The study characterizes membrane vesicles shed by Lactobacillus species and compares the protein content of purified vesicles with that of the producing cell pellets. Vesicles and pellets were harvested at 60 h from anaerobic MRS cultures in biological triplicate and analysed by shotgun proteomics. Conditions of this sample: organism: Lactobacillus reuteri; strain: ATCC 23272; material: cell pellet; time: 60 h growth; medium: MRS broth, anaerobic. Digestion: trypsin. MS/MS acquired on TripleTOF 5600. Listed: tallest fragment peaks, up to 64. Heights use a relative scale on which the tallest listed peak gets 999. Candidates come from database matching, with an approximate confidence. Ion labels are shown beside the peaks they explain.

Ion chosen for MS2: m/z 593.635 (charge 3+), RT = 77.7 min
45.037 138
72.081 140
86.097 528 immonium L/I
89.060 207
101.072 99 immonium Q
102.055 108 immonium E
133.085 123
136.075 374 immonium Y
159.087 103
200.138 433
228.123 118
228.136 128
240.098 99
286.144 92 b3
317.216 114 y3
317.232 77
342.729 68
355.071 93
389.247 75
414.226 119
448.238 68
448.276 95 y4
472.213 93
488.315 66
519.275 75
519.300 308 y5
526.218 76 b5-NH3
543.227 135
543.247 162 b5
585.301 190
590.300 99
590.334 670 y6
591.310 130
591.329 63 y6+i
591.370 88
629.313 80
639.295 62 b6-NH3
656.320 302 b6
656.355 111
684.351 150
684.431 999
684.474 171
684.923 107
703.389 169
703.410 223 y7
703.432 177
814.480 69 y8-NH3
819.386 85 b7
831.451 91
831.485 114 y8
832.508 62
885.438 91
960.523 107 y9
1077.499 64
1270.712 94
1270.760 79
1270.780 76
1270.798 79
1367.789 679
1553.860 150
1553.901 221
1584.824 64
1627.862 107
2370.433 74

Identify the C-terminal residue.
That is lysine (K).

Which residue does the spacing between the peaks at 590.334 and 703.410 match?
Gap: 113.076 | Match: leucine or isoleucine (L/I) | Residue mass: 113.084

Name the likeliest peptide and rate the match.
LGDEQLYEQLAAMGIK (confidence 99%)

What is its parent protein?
D-isomer specific 2-hydroxyacid dehydrogenase, NAD-binding protein (Lreu_1631, A5VLZ7, Limosilactobacillus reuteri), residues 56 to 71.

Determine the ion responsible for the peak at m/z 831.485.
The peak at m/z 831.485 is assigned to y8, which represents the last 8 residues (QLAAMGIK), charge 1+.